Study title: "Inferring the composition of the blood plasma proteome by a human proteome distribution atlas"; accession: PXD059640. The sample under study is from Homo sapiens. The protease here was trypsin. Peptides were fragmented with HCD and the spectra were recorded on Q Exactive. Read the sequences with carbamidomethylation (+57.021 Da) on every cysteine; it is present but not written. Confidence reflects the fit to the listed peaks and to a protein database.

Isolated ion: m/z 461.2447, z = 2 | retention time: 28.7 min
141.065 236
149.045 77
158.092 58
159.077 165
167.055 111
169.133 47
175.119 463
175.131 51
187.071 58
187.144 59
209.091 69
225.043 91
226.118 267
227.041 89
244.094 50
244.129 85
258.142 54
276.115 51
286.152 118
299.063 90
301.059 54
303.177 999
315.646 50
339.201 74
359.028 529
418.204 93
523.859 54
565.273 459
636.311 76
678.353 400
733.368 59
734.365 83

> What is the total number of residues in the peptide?
A total of 7 residues.

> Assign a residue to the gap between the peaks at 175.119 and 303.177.
A difference of 128.058 is observed; it matches glutamine (Q), residue mass 128.059.

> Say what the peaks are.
[(175.119, "y1+ +R"), (303.177, "y2+ +Q"), (418.204, "y3+ +D"), (565.273, "y4+ +F"), (678.353, "y5+ +L"), (244.129, "b2+ +DK"), (158.092, "y1-NH3+"), (286.152, "y2-NH3+"), (226.118, "b2-H2O+"), (339.201, "b3-H2O+"), (244.094, "internal DQ")]

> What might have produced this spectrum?
DKLFDQR - 99%

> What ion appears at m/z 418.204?
m/z 418.204 is assigned as y3+, that is, the last 3 residues (DQR), charge 1+.

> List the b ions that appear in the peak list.
b2.

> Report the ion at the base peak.
m/z 303.177: y2+, the last 2 residues (QR), charge 1+.